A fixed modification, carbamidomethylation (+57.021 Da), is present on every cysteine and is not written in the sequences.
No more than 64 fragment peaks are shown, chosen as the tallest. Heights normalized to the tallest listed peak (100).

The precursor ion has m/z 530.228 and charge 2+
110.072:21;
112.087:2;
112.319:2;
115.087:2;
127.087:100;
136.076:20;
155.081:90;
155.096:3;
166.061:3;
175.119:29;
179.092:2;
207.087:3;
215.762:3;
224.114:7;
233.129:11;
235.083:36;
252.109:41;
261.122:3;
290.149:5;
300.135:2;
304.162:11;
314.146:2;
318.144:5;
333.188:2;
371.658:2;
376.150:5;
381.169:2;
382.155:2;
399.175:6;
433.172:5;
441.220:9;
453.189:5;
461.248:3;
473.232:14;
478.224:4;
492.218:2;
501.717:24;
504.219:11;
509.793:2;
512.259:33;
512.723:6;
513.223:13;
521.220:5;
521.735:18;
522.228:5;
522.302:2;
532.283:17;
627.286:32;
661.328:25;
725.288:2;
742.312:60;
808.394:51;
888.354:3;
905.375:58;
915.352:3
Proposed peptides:
- GPYDDAHER (near certain, 99%)
Chemical formula: C44H62N14O17
Calculated mass: 1058.4417 Da
Matched intensity: 65%
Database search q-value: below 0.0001
Taxon: Frankia alni
Measured neutral mass: 1058.441 Da
Stretches of unproven order: none
Fragment annotation:
110.072,imm. H
112.087,imm. R-NH3
127.087,a2
136.076,imm. Y
155.081,b2
175.119,y1
233.129,internal PY-CO
261.122,internal PY
290.149,a3
300.135,b3-H2O
304.162,y2
314.146,y5++
318.144,b3
371.658,y6++
376.150,internal PYD
433.172,b4
441.220,y3
453.189,y7++
501.717,y8++
512.259,y4
521.220,parent-H2O++
627.286,y5
725.288,y6-NH3
742.312,y6
888.354,y7-NH3
905.375,y7
Looks chimeric with: NHFEAQASR, charge 2, m/z 530.25; its peaks: b2 252.109, y3 333.188, b3 399.175, y4 461.248, y5 532.283, y6 661.328, y7 808.394

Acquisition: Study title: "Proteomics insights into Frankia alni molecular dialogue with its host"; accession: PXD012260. Organism(s): Frankia alni ACN14a. Sample conditions: strain: ACN14a. Protein digestion was performed with trypsin. Measured on Q Exactive.